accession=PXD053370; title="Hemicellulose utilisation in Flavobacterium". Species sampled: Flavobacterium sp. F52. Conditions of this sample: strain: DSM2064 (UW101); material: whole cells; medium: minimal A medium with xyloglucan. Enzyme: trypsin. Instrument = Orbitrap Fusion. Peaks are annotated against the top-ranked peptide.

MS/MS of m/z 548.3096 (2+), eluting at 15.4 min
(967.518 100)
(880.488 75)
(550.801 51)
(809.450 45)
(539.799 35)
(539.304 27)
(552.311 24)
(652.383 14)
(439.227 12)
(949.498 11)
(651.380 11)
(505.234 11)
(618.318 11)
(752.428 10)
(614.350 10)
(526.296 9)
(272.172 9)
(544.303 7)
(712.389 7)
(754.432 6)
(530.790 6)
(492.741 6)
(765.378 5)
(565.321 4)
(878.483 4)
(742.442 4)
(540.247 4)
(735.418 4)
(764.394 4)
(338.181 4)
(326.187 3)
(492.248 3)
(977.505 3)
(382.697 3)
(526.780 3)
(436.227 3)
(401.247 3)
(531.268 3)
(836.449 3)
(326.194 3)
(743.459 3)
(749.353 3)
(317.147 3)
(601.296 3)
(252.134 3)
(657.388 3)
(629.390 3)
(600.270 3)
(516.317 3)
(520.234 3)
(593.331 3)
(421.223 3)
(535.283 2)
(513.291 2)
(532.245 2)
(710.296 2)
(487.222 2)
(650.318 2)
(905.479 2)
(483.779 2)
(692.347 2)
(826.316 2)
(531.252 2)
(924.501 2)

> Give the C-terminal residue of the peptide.
R, arginine.

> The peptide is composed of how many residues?
10 amino acid residues.

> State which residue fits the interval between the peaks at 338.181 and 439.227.
The peaks are 101.046 apart, matching threonine (T) with residue mass 101.048.

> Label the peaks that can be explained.
338.181 -> y2 +YR, 439.227 -> y3 +T, 552.311 -> y4 +L, 651.380 -> y5 +V, 326.194 -> y5 2+, 752.428 -> y6 +T, 809.450 -> y7 +G, 880.488 -> y8 +A, 967.518 -> y9 +S, 544.303 -> b6, 657.388 -> b7 +L, 421.223 -> y3-H2O, 535.283 -> y4-NH3, 949.498 -> y9-H2O, 526.296 -> b6-H2O, 539.304 -> precursor-H2O 2+, 539.799 -> precursor-NH3 2+, 317.147 -> internal SAGT

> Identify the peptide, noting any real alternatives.
KSAGTVLTYR
How sure: very high, 99%

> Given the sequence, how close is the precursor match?
The deviation from the calculated m/z of 548.3115 is -3.4 ppm.

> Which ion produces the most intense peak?
You are looking at y9 at m/z 967.518, which corresponds to the last 9 residues (SAGTVLTYR), charge 1+.

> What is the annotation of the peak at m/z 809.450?
That peak, m/z 809.450, is y7: the last 7 residues (GTVLTYR), charge 1+.